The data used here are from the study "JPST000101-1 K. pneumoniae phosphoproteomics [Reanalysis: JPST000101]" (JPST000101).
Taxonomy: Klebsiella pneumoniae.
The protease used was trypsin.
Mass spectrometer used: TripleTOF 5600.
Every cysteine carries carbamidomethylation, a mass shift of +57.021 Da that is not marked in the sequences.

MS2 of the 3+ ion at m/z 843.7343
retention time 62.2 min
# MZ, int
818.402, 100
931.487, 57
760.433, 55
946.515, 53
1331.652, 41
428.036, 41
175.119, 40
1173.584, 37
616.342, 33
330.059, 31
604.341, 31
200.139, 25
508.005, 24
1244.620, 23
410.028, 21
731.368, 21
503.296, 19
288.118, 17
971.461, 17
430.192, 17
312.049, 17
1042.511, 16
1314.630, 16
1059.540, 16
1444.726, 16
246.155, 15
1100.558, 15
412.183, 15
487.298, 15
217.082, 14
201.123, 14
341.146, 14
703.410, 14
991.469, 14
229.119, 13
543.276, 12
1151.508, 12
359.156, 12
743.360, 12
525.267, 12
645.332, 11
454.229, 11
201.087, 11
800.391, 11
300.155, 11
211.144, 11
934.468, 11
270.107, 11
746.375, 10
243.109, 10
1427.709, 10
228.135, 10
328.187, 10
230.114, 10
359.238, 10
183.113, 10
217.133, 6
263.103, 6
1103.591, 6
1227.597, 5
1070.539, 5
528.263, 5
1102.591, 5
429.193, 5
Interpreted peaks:
y1: 175.12
a2: 200.14
b2: 228.14
int. GTA: 230.11
y5: 503.30
y6: 604.34
y7: 703.41
y8: 760.43
y9: 946.52
y11: 1102.59
y11 isotope: 1103.59
Assignment: NISEGDYETPFSSGVWGVTGTAVR 90%
Modified residues: none; Theoretical neutral mass: 2528.1819 Da; Intensity explained: 22%; Bonds covered: 8 of 23; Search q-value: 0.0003; Observed mass: 2528.181 Da